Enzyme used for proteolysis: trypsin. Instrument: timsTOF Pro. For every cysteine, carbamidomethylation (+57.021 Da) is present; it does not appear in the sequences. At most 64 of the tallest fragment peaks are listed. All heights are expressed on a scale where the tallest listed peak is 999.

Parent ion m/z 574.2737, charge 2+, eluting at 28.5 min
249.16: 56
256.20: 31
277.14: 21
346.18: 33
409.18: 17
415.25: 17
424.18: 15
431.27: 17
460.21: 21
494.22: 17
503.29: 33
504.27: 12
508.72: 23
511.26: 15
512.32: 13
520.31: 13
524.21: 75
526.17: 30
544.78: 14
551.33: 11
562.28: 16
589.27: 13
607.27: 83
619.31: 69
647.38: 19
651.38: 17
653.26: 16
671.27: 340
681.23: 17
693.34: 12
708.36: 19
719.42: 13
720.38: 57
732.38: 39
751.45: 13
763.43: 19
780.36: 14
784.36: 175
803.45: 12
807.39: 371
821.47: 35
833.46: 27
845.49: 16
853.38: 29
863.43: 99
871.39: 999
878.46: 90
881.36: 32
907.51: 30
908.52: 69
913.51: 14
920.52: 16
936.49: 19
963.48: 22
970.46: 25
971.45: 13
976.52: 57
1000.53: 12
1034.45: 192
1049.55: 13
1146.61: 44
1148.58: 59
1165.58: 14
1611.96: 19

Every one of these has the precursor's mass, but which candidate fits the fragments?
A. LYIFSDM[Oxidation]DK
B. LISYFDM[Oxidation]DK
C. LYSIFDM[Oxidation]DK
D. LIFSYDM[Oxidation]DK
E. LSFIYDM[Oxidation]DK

C, LYSIFDM[Oxidation]DK. Matched b and y fragment ions: 4 for A, 4 for B, 6 for C, 3 for D and 3 for E.

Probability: 99%
Fragment ions:
y3 409.18
y4 524.21
y5 671.27
y6 784.36
y7 871.39
y8 1034.45
y4-CH4SO 460.21
y5-CH4SO 607.27
y5-H2O 653.26
y7-CH4SO 807.39
y7-H2O 853.38
y8-CH4SO 970.46
y8-H2O²⁺ 508.72
b3-H2O 346.18
a2 249.16